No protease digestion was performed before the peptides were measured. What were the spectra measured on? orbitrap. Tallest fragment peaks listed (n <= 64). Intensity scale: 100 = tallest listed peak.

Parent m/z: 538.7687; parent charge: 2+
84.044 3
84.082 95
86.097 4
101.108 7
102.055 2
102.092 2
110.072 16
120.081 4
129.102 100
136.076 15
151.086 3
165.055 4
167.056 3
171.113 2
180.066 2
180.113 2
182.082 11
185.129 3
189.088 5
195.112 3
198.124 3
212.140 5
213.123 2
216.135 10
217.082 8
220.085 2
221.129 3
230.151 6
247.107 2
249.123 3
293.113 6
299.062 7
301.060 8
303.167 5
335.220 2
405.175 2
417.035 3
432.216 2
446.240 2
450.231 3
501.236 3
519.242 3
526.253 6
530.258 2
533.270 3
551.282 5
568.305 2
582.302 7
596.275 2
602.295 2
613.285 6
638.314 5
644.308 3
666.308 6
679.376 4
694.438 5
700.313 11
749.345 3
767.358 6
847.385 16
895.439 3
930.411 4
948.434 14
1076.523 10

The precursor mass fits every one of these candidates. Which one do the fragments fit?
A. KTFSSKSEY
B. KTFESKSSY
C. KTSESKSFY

Option: A; peptide: KTFSSKSEY. A count of matched b and y ions gives 9 for A, 6 for B and 5 for C.

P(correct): 99%
Annotation: 84.044 [Imm-E-H2O], 84.082 [Imm-K-NH3], 101.108 [a1], 102.055 [Imm-E], 120.081 [Imm-F], 136.076 [Imm-Y], 182.082 [y1], 212.140 [b2-H2O], 213.123 [b2-NH3], 230.151 [b2], 293.113 [y2-H2O], 303.167 [internal SSK], 446.240 [b4-H2O], 526.253 [y4], 530.258 [prec-NH3^2+], 533.270 [b5-H2O], 551.282 [b5], 613.285 [y5], 679.376 [b6], 700.313 [y6], 847.385 [y7], 948.434 [y8], 1076.523 [prec]